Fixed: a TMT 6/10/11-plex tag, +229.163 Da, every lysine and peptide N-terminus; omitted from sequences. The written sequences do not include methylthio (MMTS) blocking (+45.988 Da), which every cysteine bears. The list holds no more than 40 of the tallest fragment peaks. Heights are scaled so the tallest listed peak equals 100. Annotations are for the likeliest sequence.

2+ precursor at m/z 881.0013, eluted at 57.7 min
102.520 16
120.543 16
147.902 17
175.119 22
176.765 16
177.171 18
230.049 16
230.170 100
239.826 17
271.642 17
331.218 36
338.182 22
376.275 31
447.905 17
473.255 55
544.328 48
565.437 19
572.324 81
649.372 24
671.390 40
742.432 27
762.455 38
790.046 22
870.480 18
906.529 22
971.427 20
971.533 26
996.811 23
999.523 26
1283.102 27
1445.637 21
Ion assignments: 230.170 is whole tag; 331.218 is a1; 376.275 is y1; 473.255 is b2; 544.328 is a3; 572.324 is b3; 649.372 is y4; 671.390 is b4; 742.432 is b5; 762.455 is y5; 870.480 is b6; 971.533 is a7; 999.523 is b7
Top hit: ENVVAQELSGEK
Conf.: 0.90
Modifications: only the fixed ones; Molecular formula: C70[13C]8H131N17[15N]2O26; Calculated monoisotopic mass: 1759.9722 Da; Precursor error: +9.0 ppm; Share of listed intensity explained: 61%; Measured neutral mass: 1759.988 Da; Residues whose order the peaks leave open: E1-N2, S9-E11

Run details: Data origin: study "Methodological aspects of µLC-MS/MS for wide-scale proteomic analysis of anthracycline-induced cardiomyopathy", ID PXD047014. The analysed material came from Oryctolagus cuniculus. Experimental condition: strain: New Zealand White; material: left ventricular myocardium; tmt channels: daunorubicin-treated and saline control, 3 animals each. The peptides come from proteins digested with trypsin. Spectra from Q Exactive, fragmentation method HCD.